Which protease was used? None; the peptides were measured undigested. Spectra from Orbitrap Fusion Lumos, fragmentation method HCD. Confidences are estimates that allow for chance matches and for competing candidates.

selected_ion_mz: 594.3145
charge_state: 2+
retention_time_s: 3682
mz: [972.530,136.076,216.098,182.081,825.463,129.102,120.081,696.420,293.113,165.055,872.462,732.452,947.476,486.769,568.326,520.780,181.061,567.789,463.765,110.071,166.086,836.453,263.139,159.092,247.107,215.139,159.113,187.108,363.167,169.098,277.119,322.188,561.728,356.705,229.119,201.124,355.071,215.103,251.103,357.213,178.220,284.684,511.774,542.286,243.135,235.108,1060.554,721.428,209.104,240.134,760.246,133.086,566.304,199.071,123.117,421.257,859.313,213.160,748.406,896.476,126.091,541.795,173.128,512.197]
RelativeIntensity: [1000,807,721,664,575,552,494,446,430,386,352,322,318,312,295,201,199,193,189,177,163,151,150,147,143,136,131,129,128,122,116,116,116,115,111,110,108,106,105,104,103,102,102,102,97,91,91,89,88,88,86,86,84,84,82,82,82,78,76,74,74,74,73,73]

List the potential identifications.
SQFEKFVRF, probability 99%

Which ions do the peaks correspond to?
immonium F (120.081), y1 (166.086), b2-NH3 (199.071), b2 (216.098), y2 (322.188), b3 (363.167), y3 (421.257), y7²⁺ (486.769), b8²⁺ (511.774), y8-H2O²⁺ (541.795), y8-NH3²⁺ (542.286), y4 (568.326), y5 (696.420), y6 (825.463), y7 (972.530)

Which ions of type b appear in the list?
b2, b3 and b8.